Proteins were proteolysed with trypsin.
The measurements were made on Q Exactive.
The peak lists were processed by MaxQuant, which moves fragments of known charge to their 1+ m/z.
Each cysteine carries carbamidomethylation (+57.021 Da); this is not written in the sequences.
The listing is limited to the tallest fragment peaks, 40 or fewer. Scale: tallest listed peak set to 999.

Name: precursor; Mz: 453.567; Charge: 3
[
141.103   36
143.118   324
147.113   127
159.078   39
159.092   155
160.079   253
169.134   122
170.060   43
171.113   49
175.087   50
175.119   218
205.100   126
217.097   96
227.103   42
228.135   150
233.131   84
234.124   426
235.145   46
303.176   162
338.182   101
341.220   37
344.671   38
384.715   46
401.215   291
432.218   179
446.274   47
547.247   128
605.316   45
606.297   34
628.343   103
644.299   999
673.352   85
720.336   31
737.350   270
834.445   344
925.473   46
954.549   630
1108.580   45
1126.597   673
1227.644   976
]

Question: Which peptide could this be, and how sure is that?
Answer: MTGDGRLPVEQR
Certainty: 99%

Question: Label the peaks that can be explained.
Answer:
* 159.078 = internal-TG
* 175.119 = y1
* 205.100 = a2
* 303.176 = y2
* 432.218 = y3
* 605.316 = y11-H2O^2
* 628.343 = y5
* 954.549 = y8
* 1108.580 = y10-H2O
* 1126.597 = y10
* 1227.644 = y11

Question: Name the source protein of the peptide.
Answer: Mitochondrial 2-oxoglutarate/malate carrier protein (misc-1, P90992), residues 133 to 144.

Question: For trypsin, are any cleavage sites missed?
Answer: Yes; the enzyme missed 1, after R6.